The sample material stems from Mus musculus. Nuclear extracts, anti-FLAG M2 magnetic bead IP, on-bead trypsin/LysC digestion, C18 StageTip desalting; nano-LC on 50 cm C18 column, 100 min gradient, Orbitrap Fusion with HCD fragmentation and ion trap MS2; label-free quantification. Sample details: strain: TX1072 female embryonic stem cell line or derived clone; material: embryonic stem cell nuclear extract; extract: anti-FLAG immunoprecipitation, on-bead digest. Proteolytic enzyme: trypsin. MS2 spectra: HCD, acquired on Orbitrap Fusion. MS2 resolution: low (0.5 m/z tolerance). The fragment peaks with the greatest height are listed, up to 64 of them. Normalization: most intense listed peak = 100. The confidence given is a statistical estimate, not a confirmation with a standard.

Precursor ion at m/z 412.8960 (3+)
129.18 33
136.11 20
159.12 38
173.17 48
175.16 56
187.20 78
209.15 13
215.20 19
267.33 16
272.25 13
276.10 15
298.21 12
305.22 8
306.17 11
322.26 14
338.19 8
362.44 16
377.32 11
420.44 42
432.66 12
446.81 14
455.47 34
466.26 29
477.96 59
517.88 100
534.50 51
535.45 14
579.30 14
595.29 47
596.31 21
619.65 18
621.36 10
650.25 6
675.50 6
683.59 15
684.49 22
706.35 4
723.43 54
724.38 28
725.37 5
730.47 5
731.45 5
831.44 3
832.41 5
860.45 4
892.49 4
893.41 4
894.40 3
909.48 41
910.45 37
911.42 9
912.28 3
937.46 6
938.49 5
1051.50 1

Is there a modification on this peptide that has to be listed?
No modifications to list.

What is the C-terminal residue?
Arginine (R)

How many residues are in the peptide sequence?
It contains 9 residues.

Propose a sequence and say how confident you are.
ITIWKEQYR
Confidence: near certain
Not ruled out: none found

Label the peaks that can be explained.
175.16 (y1), 338.19 (y2), 466.26 (y3), 595.29 (y4), 298.21 (y4²⁺), 723.43 (y5), 362.44 (y5²⁺), 909.48 (y6), 455.47 (y6²⁺), 215.20 (b2), 706.35 (y5-NH3), 892.49 (y6-NH3), 377.32 (b6-H2O²⁺), 187.20 (a2), 136.11 (immonium Y), 159.12 (immonium W), 596.31 (y4 isotope), 724.38 (y5 isotope)

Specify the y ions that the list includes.
y1, y2, y3, y4, y5 and y6.

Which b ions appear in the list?
b2.

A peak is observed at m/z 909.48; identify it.
For m/z 909.48, the assignment is y6: the last 6 residues (WKEQYR), charge 1+.